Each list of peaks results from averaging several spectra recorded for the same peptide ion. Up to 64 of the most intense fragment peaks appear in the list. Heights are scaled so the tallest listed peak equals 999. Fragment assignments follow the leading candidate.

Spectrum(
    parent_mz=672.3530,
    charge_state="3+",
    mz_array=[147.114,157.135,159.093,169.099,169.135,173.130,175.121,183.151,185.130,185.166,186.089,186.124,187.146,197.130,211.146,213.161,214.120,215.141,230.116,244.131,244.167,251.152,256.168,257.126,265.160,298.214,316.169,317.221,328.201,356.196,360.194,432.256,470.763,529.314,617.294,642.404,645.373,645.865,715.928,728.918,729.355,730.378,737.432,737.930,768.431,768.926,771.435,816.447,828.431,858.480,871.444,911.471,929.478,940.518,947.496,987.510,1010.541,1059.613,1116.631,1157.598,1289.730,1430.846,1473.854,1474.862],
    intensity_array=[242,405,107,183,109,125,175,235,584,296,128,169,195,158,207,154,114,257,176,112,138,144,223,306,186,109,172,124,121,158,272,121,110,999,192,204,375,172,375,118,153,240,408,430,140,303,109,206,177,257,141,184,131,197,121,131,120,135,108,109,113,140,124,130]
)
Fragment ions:
ion	m/z
y1+	175.121
y4+	432.256
y5+	529.314
y5++	265.160
y6+	642.404
y7+	771.435
y8+	858.480
y9+	987.510
y14++	768.926
b6+	729.355
b7+	828.431
b8+	929.478
b10+	1157.598
y3-NH3+	328.201
b8-H2O+	911.471
b9-H2O+	1010.541
Proposed peptides:
- TTFEHIVTVESELPSVAR | 0.99
Matched intensity: 27%; Residues whose order the peaks leave open: T1-E4, H5-I6, S15-A17

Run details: Derived from Escherichia coli. Fragmentation mode: HCD.